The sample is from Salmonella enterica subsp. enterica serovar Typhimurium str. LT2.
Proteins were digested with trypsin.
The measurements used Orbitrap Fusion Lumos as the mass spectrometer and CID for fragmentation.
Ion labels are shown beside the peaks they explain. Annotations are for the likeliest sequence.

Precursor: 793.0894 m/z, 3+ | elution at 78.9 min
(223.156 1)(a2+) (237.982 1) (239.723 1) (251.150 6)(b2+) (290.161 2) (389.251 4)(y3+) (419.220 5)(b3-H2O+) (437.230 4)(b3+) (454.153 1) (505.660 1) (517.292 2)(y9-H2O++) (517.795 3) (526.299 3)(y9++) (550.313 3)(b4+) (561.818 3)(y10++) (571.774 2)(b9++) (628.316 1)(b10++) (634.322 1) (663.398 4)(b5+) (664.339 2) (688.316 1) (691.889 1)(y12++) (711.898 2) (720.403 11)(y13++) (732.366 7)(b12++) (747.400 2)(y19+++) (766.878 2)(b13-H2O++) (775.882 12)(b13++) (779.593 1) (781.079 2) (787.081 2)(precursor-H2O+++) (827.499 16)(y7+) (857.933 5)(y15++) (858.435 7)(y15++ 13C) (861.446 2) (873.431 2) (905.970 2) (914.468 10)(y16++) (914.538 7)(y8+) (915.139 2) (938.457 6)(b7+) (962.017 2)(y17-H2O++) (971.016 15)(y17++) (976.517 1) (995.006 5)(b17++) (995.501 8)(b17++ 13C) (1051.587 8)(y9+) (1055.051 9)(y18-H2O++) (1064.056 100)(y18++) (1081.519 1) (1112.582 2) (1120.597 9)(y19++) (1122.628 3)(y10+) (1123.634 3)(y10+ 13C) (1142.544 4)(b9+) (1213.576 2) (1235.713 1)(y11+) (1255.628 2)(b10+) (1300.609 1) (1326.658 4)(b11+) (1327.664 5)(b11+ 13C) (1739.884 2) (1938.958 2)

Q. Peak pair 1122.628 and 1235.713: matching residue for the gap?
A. Between the peaks lies a gap of 113.085, matching leucine or isoleucine (L/I), for which the residue mass is 113.084.

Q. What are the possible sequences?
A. HIWIIC(cam)DGFLAHSPLLDTLR - 99%